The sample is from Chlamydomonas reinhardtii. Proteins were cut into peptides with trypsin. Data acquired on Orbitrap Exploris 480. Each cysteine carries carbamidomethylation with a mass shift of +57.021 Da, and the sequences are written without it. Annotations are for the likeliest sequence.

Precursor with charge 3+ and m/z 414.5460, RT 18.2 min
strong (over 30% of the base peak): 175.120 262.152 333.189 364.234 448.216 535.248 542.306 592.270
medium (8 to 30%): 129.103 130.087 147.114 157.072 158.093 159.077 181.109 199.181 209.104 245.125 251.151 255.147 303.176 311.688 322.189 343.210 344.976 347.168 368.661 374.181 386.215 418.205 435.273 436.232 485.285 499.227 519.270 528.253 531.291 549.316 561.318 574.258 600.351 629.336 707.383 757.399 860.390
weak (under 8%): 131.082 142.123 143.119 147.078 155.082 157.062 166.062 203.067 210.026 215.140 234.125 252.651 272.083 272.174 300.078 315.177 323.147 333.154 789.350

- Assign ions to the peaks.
  y_1 175.120 | y_2 262.152 | y_3 333.189 | y_4 448.216 | y_5 535.248 | y_6 592.270 | b_3 364.234 | b_4 435.273 | b_5 549.316 | b_7 707.383 | y_1-NH3 158.093 | y_2-NH3 245.125 | y_3-H2O 315.177 | y_6-H2O 574.258 | y_8-H2O 789.350 | y_9-H2O 860.390 | y_10-H2O^2 499.227 | a_2 199.181 | internal TG-CO 131.082 | internal TG 159.077 | internal HA-CO 181.109 | internal SD 203.067 | internal HA 209.104 | internal LH 251.151 | internal LHA 322.189 | internal HAN 323.147 | internal LHAN 436.232

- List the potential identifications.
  {"LLHANTGSDASR": "98%"}
Further peaks fit a co-eluting peptide: AESGAAAPR/2 at m/z 415.21, with y_2 272.174 | y_3 343.210 | y_5 485.285 | y_6 542.306 | y_7 629.336